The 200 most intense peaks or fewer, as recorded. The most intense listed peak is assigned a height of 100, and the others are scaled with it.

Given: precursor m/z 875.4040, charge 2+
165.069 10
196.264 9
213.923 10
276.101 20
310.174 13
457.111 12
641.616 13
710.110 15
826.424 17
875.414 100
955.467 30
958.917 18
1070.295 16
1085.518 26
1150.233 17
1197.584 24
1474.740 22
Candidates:
1. M[Oxidation]QNYLEETSQSIYK (90%)
Modified residues: oxidation on M1
Formula: C75H116N18O28S
Monoisotopic mass: 1748.7927 Da
Error: +0.4 ppm
Backbone bonds with an ion: 5 of 13
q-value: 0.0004
Peaks accounted for:
310.174,y2
826.424,y7
955.467,y8
1197.584,y10
276.101,b2

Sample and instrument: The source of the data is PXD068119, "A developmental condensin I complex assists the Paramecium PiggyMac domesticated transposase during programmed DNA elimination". Organism: Paramecium tetraurelia. The study asks how the Paramecium PiggyMac (Pgm) domesticated transposase and its PgmL partners are targeted during programmed DNA elimination. Proximity labelling proteomes of Pgm and PgmL4a revealed condensin I subunits, and immunoprecipitations of a developmental condensin tested its physical links to the cleavage machinery. Proteins were proteolysed with trypsin. Data acquired on timsTOF Pro 2.